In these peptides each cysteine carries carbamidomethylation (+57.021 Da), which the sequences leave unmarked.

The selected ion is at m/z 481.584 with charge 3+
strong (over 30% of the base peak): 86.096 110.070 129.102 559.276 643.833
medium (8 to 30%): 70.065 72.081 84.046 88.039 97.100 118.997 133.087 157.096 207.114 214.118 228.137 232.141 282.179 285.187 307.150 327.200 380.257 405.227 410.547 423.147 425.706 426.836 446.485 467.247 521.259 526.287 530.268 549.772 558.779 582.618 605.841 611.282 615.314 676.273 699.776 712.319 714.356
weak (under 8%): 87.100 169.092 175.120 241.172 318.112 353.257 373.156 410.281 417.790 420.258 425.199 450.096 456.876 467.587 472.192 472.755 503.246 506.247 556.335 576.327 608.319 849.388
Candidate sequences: {"(+43.01)-LGLGPLHTTYDGR": "80%", "something else": "20%"}
Peaks accounted for: [(70.065, "immonium P"), (86.096, "immonium L/I"), (87.100, "immonium L/I+i"), (88.039, "immonium D"), (110.070, "immonium H"), (129.102, "a(1)"), (157.096, "b(1)"), (175.120, "y(1)"), (214.118, "b(2)"), (228.137, "internal GLG"), (232.141, "y(2)"), (327.200, "b(3)"), (405.227, "internal GPLH"), (410.547, "y(11)(3+)"), (425.199, "y(7)(2+)"), (521.259, "y(9)-H2O(2+)"), (530.268, "y(9)(2+)"), (549.772, "y(10)-H2O(2+)"), (558.779, "y(10)(2+)"), (611.282, "y(5)"), (615.314, "y(11)(2+)"), (643.833, "y(12)(2+)"), (712.319, "y(6)"), (849.388, "y(7)")]

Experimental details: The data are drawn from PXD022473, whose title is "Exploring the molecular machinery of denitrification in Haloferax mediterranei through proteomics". Species of origin: Haloferax mediterranei ATCC 33500. Sample details: strain: R-4 (ATCC 33500); material: membrane fraction (detergent micelles); genotype: wild type; treatment: anaerobic with 50 mM nitrate (denitrifying); time: 6 days anaerobic incubation; medium: 20% salt water with 0.5% yeast extract; extract: Triton X-100 solubilised membrane proteins; method: reversed-phase peptide LC, positive ESI QTOF, Auto MS/MS. Protein cleavage by trypsin. Method used for fragmentation: CID.